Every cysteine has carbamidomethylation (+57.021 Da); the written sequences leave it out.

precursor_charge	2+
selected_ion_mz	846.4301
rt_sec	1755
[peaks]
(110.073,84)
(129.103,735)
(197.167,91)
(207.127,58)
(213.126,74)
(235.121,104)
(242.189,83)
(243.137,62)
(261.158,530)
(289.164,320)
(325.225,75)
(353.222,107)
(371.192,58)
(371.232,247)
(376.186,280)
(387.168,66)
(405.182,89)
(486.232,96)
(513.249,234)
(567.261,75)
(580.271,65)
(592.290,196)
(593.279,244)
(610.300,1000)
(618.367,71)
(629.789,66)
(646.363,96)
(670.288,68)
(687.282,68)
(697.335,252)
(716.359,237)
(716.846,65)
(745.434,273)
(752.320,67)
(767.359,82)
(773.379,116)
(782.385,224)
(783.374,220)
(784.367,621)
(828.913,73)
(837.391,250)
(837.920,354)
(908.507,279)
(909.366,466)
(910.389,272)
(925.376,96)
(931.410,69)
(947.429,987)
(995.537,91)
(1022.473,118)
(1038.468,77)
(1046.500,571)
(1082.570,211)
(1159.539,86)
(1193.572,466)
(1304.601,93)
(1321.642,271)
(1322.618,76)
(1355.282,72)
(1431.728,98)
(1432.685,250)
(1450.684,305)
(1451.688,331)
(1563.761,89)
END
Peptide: KIEQFVYSSPHDNK [0.99]
Modifications: none | Precursor mass error: +8.4 ppm | Bonds covered: 13 of 13 | Protein: Serine--tRNA ligase, cytoplasmic (SARS1, P49591) | Location: 323-336 | Organism: Homo sapiens | Order not shown by the fragments: none
Ion assignments: 610.30 (y5), 947.43 (y8), 129.10 (y1-18), 784.37 (y7), 1046.50 (y9), 261.16 (y2), 1193.57 (y10), 837.92 (precursor-17(2+)), 1451.69 (y12 M+1), 1450.68 (y12), 376.19 (y3), 908.51 (b7), 745.43 (b6), 1321.64 (y11), 697.34 (y6), 371.23 (b3), 593.28 (y5-17), 716.36 (b12(2+)), 513.25 (y4), 782.39 (y13(2+)), 1082.57 (b9), 592.29 (y5-18), 773.38 (b13(2+)), 353.22 (b3-18), 235.12 (int PH), 646.36 (b5), 1304.60 (y11-17), 995.54 (b8), 1563.76 (y13), 405.18 (int EQF), 110.07 (imm H), 242.19 (b2), 618.37 (a5), 387.17 (int EQF-18), 243.14 (int IE), 207.13 (int PH-28)

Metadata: Organism of origin: Homo sapiens. The method of fragmentation was HCD.